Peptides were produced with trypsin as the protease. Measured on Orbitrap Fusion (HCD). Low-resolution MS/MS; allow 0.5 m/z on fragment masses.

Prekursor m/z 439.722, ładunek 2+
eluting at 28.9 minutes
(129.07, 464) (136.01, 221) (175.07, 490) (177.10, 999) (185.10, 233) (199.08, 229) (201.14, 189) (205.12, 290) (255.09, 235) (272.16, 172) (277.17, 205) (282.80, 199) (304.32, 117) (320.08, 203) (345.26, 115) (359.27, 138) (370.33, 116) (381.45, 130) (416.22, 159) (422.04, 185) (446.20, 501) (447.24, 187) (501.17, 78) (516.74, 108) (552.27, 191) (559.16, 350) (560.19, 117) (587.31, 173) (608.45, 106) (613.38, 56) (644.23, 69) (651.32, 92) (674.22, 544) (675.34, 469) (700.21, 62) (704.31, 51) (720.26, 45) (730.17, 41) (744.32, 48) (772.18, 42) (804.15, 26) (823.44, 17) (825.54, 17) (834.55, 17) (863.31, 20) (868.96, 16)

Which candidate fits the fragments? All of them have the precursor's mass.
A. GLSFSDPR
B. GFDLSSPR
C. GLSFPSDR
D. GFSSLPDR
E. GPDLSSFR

The answer is B, GFDLSSPR. The counts of b and y ions that match are 3 for A, 9 for B, 2 for C, 5 for D and 2 for E.

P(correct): 99%
Matched peaks:
mz,ion
175.07,y1
177.10,a2
205.12,b2
255.09,y2-NH3
272.16,y2
320.08,b3
359.27,y3
446.20,y4
447.24,y4 13C
559.16,y5
560.19,y5 13C
674.22,y6
704.31,b7